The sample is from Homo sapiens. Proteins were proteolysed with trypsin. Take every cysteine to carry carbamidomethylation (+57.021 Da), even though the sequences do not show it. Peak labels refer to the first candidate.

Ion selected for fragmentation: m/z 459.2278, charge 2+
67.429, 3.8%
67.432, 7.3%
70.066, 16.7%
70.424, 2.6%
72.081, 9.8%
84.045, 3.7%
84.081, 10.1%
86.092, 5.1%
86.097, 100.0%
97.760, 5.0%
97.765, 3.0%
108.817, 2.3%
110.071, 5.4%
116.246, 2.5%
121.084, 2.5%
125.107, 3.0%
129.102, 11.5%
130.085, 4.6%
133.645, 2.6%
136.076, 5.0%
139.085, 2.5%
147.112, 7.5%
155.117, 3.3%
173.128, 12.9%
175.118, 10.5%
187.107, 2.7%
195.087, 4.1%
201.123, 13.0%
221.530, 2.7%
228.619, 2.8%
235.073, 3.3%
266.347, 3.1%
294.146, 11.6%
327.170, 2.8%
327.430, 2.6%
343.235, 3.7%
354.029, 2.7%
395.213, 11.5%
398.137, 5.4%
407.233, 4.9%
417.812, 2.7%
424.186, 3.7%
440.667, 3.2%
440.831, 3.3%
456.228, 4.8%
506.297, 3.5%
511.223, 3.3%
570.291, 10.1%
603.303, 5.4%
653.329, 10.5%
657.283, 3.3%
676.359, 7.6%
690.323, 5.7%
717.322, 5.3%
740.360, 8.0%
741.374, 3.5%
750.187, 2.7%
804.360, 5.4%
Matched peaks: 147.112 [y1] | 294.146 [y2] | 407.233 [y3] | 570.291 [y4] | 717.322 [y5] | 804.360 [y6] | 201.123 [b2] | 511.223 [b4] | 129.102 [y1-H2O] | 130.085 [y1-NH3] | 343.235 [y3-CH4SO] | 506.297 [y4-CH4SO] | 653.329 [y5-CH4SO] | 740.360 [y6-CH4SO] | 173.128 [a2] | 235.073 [internal-SM(+15.99)] | 398.137 [internal-SM(+15.99)Y] | 424.186 [internal-M(+15.99)YL] | 84.081 [Imm-K-NH3] | 86.097 [Imm-L/I] | 136.076 [Imm-Y]
First choice: LSM(+15.99)YLM(+15.99)K (0.99)
PTMs: oxidation on M3 and oxidation on M6 | Chemical formula: C40H68N8O12S2 | Calculated mass: 916.4398 Da | From protein: Sulfide:quinone oxidoreductase, mitochondrial (SQOR, Q9Y6N5) | Residues: 412-418 | Species: Homo sapiens | Stretches of unproven order: none